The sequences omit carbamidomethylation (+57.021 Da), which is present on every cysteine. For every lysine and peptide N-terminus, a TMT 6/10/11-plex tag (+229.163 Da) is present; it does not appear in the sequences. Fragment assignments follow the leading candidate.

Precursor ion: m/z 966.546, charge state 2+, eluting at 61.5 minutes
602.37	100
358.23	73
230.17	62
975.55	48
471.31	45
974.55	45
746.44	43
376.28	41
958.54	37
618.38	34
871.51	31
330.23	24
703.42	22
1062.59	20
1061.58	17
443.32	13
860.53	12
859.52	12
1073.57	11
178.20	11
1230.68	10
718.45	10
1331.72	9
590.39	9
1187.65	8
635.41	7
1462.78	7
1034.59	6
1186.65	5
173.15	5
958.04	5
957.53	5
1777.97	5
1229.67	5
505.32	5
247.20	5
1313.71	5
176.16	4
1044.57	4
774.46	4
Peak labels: 376.28 y1, 505.32 y2, 602.37 y3, 703.42 y4, 774.46 y5, 871.51 y6, 958.54 y7, 1073.57 y8, 1186.65 y9, 358.23 b1, 471.31 b2, 618.38 b3, 746.44 b4, 859.52 b5, 974.55 b6, 1061.58 b7, 1229.67 b9, 330.23 a1, 443.32 a2, 590.39 a3, 718.45 a4, 958.04 p-NH3(2+), 230.17 intact tag, 860.53 b5+i, 975.55 b6+i, 1062.59 b7+i
ID: QLFQLDSPATPEK (prob. 0.99)
Modifications: only the fixed ones
Chemical formula: C82[13C]8H144N18[15N]2O26
Calculated mass: 1931.0770 Da
Explained intensity: 89%
Precursor neutral mass: 1931.077 Da
Stretches of unproven order: none

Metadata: Sample: Mus musculus. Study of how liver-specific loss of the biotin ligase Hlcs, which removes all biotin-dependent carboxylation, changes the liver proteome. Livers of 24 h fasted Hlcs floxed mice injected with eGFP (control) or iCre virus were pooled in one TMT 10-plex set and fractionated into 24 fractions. The sample: run type: fraction series; material: liver; genotype: Hlcs floxed; time: 24 h fasted; tmt mix: eGFP-injected control and iCre-injected Hlcs liver knockout; fraction: 8. Protease used: trypsin. Run on Orbitrap Fusion Lumos, fragmented with HCD.